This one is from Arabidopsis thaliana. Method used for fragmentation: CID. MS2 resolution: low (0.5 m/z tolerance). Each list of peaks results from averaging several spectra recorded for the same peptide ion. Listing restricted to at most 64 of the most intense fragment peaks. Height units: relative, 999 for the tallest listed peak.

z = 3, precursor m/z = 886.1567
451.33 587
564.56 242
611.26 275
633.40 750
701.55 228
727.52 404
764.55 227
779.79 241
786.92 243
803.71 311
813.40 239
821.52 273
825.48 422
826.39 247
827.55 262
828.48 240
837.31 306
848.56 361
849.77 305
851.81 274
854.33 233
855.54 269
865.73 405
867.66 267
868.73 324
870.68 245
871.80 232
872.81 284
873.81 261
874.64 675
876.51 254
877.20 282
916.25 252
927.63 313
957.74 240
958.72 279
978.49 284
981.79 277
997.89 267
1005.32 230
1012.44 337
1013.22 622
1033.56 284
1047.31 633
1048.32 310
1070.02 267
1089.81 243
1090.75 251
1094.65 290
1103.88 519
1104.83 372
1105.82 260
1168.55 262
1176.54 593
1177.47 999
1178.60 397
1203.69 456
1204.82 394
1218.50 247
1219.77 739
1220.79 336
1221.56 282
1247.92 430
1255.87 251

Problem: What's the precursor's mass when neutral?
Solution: A neutral mass of 2655.448 Da follows from (m/z − 1.00728) × 3.

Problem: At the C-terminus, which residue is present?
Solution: K, that is, lysine.

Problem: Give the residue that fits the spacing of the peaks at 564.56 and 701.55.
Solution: The residue mass of histidine (H) is 137.06, which matches the gap of 136.99.

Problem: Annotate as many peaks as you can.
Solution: 451.33 = y1 +K[iTRAQ8plex], 564.56 = y2 +L, 701.55 = y3 +H, 848.56 = y4 +F, 1090.75 = y6 +NQ, 727.52 = y9^2 +LSY, 927.63 = y13^2, 1012.44 = y15^2 +GL, 1070.02 = y16^2 +D, 633.40 = b3 +[iTRAQ8plex]-NVD, 874.64 = b6 +GLA, 1203.69 = b9 +TLD, 978.49 = b15^2, 1047.31 = b16^2 +H, 1103.88 = b17^2 +L, 1094.65 = b17-H2O^2, 1204.82 = b9+i

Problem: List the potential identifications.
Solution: [iTRAQ8plex]-NVDGLATLDLSYNQFHLK[iTRAQ8plex] (99%)

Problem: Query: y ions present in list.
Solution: y1, y2, y3, y4, y6, y9, y13, y15 and y16.

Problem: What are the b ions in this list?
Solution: b3, b6, b9, b15, b16 and b17.

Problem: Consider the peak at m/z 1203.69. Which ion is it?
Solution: m/z 1203.69 is identified as b9, representing the first 9 residues (NVDGLATLD), charge 1+.